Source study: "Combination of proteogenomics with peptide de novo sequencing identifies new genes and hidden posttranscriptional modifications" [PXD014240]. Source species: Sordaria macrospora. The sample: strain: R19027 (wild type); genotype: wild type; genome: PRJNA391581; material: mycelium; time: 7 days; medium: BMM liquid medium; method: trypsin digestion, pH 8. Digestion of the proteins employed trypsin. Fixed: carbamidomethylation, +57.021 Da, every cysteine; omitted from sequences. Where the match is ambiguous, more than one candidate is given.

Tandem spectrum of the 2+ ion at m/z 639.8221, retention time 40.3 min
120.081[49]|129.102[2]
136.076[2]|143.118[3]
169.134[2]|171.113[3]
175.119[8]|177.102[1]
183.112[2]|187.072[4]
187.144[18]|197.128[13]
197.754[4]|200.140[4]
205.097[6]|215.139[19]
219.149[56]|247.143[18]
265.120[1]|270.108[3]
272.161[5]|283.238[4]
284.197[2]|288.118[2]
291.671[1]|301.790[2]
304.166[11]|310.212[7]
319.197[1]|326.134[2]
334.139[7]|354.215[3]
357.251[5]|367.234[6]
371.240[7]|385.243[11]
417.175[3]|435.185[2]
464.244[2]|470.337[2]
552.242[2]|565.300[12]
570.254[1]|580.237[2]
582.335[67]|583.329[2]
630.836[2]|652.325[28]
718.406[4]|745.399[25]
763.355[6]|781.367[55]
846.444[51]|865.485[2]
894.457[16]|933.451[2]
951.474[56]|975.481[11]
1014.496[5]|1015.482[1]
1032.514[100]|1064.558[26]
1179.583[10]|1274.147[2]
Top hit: VFGETYPNPVR, probable
Theoretical neutral mass: 1277.6404 Da; Protein: Alanine--tRNA ligase (ALA1, A0A8S8ZG11); Protein positions: 823-833; Precursor neutral mass: 1277.630 Da; Residues the ladder does not order: P7-N8, P9-V10
Assignments: y1 at 175.119 | y3 at 371.240 | y5 at 582.335 | y5^2+ at 291.671 | y6 at 745.399 | y7 at 846.444 | y8 at 975.481 | y9 at 1032.514 | y10 at 1179.583 | b2 at 247.143 | b3 at 304.166 | y3-NH3 at 354.215 | y9-H2O at 1014.496 | y9-NH3 at 1015.482 | a2 at 219.149 | int. PV-CO at 169.134 | int. FG-CO at 177.102 | int. GE at 187.072 | int. PV at 197.128 | int. FG at 205.097 | int. TY at 265.120 | int. GET-H2O at 270.108 | int. GET at 288.118 | int. FGE at 334.139 | int. FGET at 435.185 | F immonium at 120.081 | Y immonium at 136.076